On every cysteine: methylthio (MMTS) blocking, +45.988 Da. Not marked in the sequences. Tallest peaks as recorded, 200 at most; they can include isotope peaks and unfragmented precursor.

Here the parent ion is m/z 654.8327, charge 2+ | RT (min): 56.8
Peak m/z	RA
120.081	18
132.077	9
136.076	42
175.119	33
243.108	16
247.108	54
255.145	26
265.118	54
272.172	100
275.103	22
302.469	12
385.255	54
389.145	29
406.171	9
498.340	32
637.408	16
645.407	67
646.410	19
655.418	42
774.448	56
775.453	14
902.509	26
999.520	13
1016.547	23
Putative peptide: EYNQEFLLPR [0.99]
PTMs: none
Monoisotopic mass: 1307.6510 Da
Intensity explained: 83%
Backbone bonds with an ion: 8 of 9
Source protein: SHSP domain-containing protein (hsp-25, Q17849)
Location: 180-189
Precursor neutral mass: 1307.651 Da
Fragment assignments: 120.081 imm(F), 136.076 imm(Y), 175.119 y(1), 243.108 internal NQ, 255.145 y(2)-17, 265.118 a(2), 272.172 y(2), 275.103 b(2)-18, 385.255 y(3), 389.145 b(3)-18, 406.171 internal YNQ, 498.340 y(4), 645.407 y(5), 646.410 y(5)+i, 774.448 y(6), 775.453 y(6)+i, 902.509 y(7), 999.520 y(8)-17, 1016.547 y(8)

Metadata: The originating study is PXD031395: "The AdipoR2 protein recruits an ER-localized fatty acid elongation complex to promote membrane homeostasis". Species listed for the study: Caenorhabditis elegans and Homo sapiens. The sample: material: whole worms; extract: anti-HA immunoprecipitate; method: Q Exactive HF, HCD. Digest: trypsin. Which fragmentation method? HCD.